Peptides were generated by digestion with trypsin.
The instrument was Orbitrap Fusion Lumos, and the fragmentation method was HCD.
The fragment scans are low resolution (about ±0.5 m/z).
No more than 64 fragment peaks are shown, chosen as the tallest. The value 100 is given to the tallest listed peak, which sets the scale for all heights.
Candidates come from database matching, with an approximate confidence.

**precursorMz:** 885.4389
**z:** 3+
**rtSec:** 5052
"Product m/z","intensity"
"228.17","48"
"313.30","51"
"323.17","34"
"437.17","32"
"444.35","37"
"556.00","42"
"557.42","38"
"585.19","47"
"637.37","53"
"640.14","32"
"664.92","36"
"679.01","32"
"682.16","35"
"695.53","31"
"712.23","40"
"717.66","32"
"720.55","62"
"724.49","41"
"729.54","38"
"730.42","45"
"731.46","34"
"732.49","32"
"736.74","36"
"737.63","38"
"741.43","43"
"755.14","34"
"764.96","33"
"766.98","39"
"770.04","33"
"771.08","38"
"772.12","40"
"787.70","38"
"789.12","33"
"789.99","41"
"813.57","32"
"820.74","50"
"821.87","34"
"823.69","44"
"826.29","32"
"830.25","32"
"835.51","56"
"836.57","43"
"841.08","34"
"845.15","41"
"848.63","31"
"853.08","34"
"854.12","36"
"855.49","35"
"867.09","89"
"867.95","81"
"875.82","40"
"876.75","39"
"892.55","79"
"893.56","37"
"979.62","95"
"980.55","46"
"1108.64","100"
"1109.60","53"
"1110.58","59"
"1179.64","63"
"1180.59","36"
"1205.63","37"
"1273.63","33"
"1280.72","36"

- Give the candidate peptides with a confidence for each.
  1) VQEM[Oxidation]IIHDQYTTAESGYDIALLK 0.99

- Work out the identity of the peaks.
  228.17	b2
444.35	y4
556.00	b9^2+
557.42	y5
637.37	b10^2+
730.42	b6
835.51	y7
892.55	y8
893.56	y8 13C
979.62	y9
980.55	y9 13C
1108.64	y10
1109.60	y10 13C
1110.58	b9
1179.64	y11
1180.59	y11 13C
1273.63	b10
1280.72	y12

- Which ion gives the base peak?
  Identity of m/z 1108.64: y10 - the last 10 residues (ESGYDIALLK), charge 1+.

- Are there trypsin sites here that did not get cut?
  The peptide contains none.